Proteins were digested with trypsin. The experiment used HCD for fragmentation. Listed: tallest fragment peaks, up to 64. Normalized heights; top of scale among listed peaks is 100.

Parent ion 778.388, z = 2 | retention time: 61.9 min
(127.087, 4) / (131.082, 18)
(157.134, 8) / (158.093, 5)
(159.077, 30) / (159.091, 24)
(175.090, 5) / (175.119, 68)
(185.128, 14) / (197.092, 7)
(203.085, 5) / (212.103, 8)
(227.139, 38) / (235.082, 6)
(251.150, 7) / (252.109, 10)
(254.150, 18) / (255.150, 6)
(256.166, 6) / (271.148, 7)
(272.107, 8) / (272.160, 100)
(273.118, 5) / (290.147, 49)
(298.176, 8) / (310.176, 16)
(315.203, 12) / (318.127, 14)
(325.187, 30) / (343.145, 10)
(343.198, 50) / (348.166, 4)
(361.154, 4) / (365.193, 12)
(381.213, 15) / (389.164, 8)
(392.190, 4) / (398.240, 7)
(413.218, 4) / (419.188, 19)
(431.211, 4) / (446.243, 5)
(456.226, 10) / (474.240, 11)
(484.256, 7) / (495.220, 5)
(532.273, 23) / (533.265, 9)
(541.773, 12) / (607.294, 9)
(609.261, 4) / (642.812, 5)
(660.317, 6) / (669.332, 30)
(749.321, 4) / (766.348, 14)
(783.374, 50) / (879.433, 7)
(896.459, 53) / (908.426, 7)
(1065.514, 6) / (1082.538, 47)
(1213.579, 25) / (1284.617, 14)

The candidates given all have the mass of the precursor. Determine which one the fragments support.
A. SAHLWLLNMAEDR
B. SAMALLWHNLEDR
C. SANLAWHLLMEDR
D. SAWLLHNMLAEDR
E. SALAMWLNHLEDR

Option E.

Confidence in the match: near certain, 99%
Explained peaks:
ion	m/z
a2	131.082
internal-AL-CO	157.134
y1-NH3	158.093
b2	159.077
imm(W)	159.091
internal-AM-CO	175.090
y1	175.119
internal-AL	185.128
internal-AM	203.085
internal-HL	251.150
internal-NH	252.109
b3-H2O	254.150
internal-ALA	256.166
b3	272.160
y2-NH3	273.118
y2	290.147
a4	315.203
internal-MW	318.127
b4-H2O	325.187
b4	343.198
internal-LNH	365.193
internal-AMW	389.164
y6 2+	392.190
y3	419.188
internal-MWL	431.211
a5	446.243
b5-H2O	456.226
b5	474.240
internal-HLED	495.220
y4	532.273
y8-NH3 2+	533.265
y8 2+	541.773
y9 2+	607.294
y10 2+	642.812
b6	660.317
y5	669.332
y6-NH3	766.348
y6	783.374
y7-NH3	879.433
y7	896.459
y8-NH3	1065.514
y8	1082.538
y9	1213.579
y10	1284.617